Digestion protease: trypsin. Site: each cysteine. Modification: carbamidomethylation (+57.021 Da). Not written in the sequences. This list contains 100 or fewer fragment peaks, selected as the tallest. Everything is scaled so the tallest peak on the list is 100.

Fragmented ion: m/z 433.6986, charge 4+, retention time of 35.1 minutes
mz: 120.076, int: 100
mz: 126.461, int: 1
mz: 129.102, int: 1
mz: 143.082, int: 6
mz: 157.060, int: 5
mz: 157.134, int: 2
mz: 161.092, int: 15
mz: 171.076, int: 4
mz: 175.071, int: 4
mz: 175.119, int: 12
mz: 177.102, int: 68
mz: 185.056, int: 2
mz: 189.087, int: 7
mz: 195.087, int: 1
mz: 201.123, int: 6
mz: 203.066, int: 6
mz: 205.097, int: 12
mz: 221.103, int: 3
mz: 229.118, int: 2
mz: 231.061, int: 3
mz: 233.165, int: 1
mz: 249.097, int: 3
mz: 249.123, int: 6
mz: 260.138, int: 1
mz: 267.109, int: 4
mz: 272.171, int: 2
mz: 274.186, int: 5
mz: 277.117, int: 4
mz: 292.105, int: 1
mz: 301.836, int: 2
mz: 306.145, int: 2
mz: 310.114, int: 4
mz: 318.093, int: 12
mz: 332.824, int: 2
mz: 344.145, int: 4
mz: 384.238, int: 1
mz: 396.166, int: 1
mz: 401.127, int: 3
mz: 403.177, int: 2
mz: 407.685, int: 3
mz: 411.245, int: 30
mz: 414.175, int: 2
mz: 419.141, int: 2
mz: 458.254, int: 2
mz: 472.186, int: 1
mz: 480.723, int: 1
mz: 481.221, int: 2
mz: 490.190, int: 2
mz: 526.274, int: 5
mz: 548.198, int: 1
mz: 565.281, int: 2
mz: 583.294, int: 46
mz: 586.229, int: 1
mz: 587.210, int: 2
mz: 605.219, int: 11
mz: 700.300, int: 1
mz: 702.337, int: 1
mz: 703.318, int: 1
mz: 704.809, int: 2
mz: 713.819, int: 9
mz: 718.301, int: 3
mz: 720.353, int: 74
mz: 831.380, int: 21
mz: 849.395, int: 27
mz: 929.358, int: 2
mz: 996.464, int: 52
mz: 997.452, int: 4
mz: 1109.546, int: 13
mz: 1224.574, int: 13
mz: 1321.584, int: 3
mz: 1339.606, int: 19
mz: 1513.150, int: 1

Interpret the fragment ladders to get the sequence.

Taking the precursor at m/z 433.6986 with its charge of 4+, we get a neutral mass of 1730.765 Da.

Starting from water plus a proton (19.018), the y series reads from the C-terminus:
y1 175.119: +156.101 = R
y2 274.186: +99.067 = V
y3 411.245: +137.059 = H
y4 526.274: +115.029 = D
y5 583.294: +57.020 = G
y6 720.353: +137.059 = H
y7 849.395: +129.042 = E
y8 996.464: +147.069 = F
y9 1109.546: +113.082 = L/I
y10 1224.574: +115.028 = D
y11 1339.606: +115.032 = D
Intact peptide (MH+) less the final y ion: 392.17 = an unread stretch

b series, read from the N-terminus, starting from a proton (1.007):
b2 205.097: +204.090 = a mass that would fit F + G
b3 306.145: +101.048 = T

The complement of y 1339.606 lies 87.03 from b 306.145: S

Together the steps give [204.090 Da]TSDDLFEHGDHVR, with each open stretch written as its mass. Read L as L or I.

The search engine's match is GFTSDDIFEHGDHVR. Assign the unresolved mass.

204.090 Da is GF, whose residues add up to 204.090.
Peptide mass: 1730.765 Da (calculated).

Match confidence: 99%
Peak annotations: 161.092 (int. TS-CO), 171.076 (int. TS-H2O), 175.071 (int. SD-CO), 175.119 (y1), 177.102 (a2), 185.056 (int. SD-H2O), 189.087 (int. TS), 195.087 (int. HG), 201.123 (int. DI-CO), 203.066 (int. SD), 205.097 (b2), 229.118 (int. DI), 231.061 (int. DD), 249.097 (int. EH-H2O), 249.123 (int. FT), 267.109 (int. EH), 274.186 (y2), 277.117 (int. FE), 306.145 (b3), 310.114 (int. HGD), 318.093 (int. SDD), 332.824 (y8(3+)), 344.145 (int. DDI), 396.166 (int. FEH-H2O), 411.245 (y3), 414.175 (int. FEH), 419.141 (int. TSDD), 490.190 (b5-H2O), 526.274 (y4), 565.281 (y5-H2O), 583.294 (y5), 605.219 (b6-H2O), 702.337 (y6-H2O), 704.809 (y12-H2O(2+)), 713.819 (y12(2+)), 718.301 (b7-H2O), 720.353 (y6), 831.380 (y7-H2O), 849.395 (y7), 996.464 (y8), 1109.546 (y9), 1224.574 (y10), 1321.584 (y11-H2O), 1339.606 (y11)